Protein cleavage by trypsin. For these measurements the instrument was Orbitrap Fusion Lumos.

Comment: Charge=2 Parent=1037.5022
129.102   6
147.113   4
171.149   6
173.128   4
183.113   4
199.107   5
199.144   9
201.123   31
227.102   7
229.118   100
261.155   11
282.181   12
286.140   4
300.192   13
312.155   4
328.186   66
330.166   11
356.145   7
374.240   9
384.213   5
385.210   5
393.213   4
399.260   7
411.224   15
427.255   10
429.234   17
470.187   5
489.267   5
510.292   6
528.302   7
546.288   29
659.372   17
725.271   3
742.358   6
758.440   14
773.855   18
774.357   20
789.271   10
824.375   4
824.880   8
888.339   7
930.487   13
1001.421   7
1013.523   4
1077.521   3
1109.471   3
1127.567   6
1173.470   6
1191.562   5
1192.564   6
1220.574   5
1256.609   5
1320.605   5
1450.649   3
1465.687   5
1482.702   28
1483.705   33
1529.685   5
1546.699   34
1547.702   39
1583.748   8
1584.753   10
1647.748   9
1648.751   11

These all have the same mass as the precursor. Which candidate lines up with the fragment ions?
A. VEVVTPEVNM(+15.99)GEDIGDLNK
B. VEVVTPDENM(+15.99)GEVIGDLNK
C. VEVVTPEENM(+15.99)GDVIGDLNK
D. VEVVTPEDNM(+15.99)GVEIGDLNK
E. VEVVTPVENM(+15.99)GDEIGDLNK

Final answer: C, VEVVTPEENM(+15.99)GDVIGDLNK. Matched b and y ions stand at 15 for A, 15 for B, 19 for C, 15 for D and 14 for E.

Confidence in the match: 99%
Annotated peaks: 229.118 -> b(2), 328.186 -> b(3), 1547.702 -> y(14) M+1, 1546.699 -> y(14), 1483.705 -> y(14)-CH4SO M+1, 201.123 -> a(2), 546.288 -> y(5), 1482.702 -> y(14)-CH4SO, 774.357 -> y(14)^2 M+1, 773.855 -> y(14)^2, 659.372 -> y(6), 429.234 -> internal-EVVT, 758.440 -> y(7), 930.487 -> y(9), 300.192 -> a(3), 1648.751 -> y(15) M+1, 261.155 -> y(2), 427.255 -> b(4), 1584.753 -> y(15)-CH4SO M+1, 199.144 -> internal-VV, 1647.748 -> y(15), 374.240 -> y(3), 824.880 -> y(15)^2 M+1, 1583.748 -> y(15)-CH4SO, 399.260 -> a(4), 227.102 -> internal-PE, 356.145 -> internal-PEE, 528.302 -> b(5), 171.149 -> internal-VV-CO, 129.102 -> y(1)-H2O, 1127.567 -> y(11)-CH4SO, 1192.564 -> y(11) M+1, 510.292 -> b(5)-H2O, 1191.562 -> y(11), 1320.605 -> y(12), 1529.685 -> y(14)-NH3, 470.187 -> internal-PEEN, 199.107 -> internal-TP, 385.210 -> internal-GDVI, 1256.609 -> y(12)-CH4SO, 489.267 -> y(4), 824.375 -> y(15)^2, 1013.523 -> y(10)-CH4SO, 286.140 -> internal-IGD, 147.113 -> y(1), 1077.521 -> y(10)